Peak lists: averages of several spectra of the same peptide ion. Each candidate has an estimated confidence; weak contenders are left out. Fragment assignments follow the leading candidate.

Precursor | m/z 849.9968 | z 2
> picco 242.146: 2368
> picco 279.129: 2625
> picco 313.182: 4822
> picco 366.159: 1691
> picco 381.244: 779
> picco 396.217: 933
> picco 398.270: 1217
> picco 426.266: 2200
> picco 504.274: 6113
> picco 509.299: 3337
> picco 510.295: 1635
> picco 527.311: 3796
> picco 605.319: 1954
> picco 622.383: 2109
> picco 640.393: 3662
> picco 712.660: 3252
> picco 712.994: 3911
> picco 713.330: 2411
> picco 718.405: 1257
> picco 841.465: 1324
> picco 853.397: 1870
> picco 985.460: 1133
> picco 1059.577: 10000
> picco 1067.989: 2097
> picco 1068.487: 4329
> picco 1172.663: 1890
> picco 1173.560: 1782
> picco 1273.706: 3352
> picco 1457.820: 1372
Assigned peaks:
504.274: y4
605.319: y5
718.405: y6
1059.577: y9
1172.663: y10
1273.706: y11
1457.820: y13
242.146: b2
313.182: b3
426.266: b4
527.311: b5
640.393: b6
509.299: b5-H2O
622.383: b6-H2O
398.270: a4
841.465: parent-NH3++
510.295: b5-H2O 13C
Proposed sequence: IQAITLPMILTPPYK
How sure: secure, 99%
Runners-up: none
Formula: C81H135N17O20S | Matched intensity: 66% | Backbone bonds with an ion: 8 of 14 | Order taken from the database: I1-Q2, P7-I9, P12-K15

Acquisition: Material from Zea mays was analysed. Fragmentation by CID.